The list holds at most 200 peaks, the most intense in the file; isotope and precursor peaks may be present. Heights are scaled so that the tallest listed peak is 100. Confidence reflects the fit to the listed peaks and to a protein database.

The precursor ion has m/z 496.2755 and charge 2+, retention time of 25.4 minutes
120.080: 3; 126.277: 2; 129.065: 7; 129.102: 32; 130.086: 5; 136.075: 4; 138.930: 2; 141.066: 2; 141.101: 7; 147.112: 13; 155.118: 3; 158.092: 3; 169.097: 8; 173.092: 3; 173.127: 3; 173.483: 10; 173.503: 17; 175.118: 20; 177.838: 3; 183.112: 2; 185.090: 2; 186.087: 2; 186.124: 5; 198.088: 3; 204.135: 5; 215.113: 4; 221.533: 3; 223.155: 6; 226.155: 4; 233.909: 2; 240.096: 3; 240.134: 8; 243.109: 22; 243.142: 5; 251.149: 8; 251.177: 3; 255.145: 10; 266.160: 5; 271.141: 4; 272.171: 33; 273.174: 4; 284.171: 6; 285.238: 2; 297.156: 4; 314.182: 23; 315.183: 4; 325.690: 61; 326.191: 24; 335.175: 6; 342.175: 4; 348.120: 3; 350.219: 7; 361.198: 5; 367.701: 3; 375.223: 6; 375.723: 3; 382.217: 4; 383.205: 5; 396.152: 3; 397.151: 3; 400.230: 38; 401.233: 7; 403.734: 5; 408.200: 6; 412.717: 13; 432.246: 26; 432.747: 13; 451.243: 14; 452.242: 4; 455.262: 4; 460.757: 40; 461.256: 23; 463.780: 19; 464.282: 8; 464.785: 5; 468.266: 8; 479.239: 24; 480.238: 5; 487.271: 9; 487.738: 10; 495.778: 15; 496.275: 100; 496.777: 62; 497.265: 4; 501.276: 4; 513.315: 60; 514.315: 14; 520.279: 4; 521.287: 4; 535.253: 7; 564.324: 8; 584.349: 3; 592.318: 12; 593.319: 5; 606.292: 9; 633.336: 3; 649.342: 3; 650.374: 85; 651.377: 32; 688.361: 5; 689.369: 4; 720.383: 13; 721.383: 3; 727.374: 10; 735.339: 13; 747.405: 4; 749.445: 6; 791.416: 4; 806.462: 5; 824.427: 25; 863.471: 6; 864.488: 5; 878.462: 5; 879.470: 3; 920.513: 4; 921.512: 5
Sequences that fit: {"QGRSPYKR": "55%", "something unlisted": "45%"}
Fragment assignments:
175.118 → y1
325.690 → y5++
806.462 → y6
403.734 → y6++
863.471 → y7
432.246 → y7++
186.087 → b2
215.113 → b4++
633.336 → y5-NH3
158.092 → a2
487.271 → p-H2O++
496.275 → p++
136.075 → immonium Y
326.191 → y5++ isotope
432.747 → y7++ isotope
496.777 → p++ isotope

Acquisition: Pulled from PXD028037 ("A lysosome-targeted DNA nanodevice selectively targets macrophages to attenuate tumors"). The sample material stems from Mus musculus. Digestion was done with trypsin. MS2 spectra: HCD, acquired on Orbitrap Fusion Lumos.